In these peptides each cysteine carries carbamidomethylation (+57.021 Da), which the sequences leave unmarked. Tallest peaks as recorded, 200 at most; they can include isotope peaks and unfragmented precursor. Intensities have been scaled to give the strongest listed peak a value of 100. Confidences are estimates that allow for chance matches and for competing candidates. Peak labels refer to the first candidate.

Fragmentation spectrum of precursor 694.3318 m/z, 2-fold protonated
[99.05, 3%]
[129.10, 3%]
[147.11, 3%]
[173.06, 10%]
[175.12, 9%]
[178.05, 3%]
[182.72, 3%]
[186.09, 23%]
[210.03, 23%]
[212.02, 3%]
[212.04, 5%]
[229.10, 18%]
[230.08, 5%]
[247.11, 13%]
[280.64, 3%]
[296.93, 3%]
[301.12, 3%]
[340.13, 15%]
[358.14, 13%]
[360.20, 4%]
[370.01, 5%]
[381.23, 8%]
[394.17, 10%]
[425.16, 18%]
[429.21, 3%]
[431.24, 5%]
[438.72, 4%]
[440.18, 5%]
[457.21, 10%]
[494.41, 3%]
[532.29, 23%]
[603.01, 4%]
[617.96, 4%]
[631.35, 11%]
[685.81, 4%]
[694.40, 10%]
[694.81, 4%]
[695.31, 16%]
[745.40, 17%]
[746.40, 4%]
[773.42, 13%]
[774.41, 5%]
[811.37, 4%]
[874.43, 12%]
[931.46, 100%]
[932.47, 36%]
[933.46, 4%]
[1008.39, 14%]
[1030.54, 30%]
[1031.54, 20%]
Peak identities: 175.12: y1 +R; 360.20: y3 +NA; 431.24: y4 +A; 532.29: y5 +T; 631.35: y6 +V; 745.40: y7 +N; 874.43: y8 +E; 931.46: y9 +G; 1030.54: y10 +V; 173.06: b2 +GD; 230.08: b3 +G; 358.14: b4 +Q; 457.21: b5 +V; 429.21: y8-NH3(2+); 340.13: b4-H2O; 440.18: b5-NH3; 685.81: precursor-NH3(2+); 186.09: internal GQ; 301.12: internal DGQ; 932.47: y9 M+1; 1031.54: y10 M+1
Hits: {"GDGQVGENVTANAR": "99%"}
PTMs: none
Elemental formula: C54H90N20O23
Monoisotopic mass: 1386.6488 Da
Precursor error: +0.2 ppm
Explained intensity: 63%
Bonds covered: 11 of 13

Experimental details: Digested with trypsin. The peptides were measured on Q Exactive.